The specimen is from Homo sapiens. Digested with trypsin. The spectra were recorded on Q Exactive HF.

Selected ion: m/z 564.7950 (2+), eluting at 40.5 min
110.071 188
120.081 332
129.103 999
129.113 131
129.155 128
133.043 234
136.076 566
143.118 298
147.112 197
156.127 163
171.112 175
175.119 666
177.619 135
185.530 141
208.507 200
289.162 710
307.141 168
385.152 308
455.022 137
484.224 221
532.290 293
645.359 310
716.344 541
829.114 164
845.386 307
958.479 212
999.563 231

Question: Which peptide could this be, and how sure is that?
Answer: (-17.03)-QLC(+57.02)VIKDNR
Match confidence: 90%

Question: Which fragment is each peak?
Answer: 289.162 -> y(2) | 175.119 -> y(1) | 645.359 -> y(5) | 385.152 -> b(3) | 532.290 -> y(4) | 133.043 -> imm(C(cam)) | 484.224 -> b(4) | 129.113 -> imm(R)

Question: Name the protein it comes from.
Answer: Actin filament-associated protein 1-like 2 (AFAP1L2, Q8N4X5), residues 194 to 202.

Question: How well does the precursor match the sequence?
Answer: Against the calculated m/z of 564.7951, the error is -0.2 ppm.

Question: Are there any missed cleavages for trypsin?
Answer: 1 found, after K6.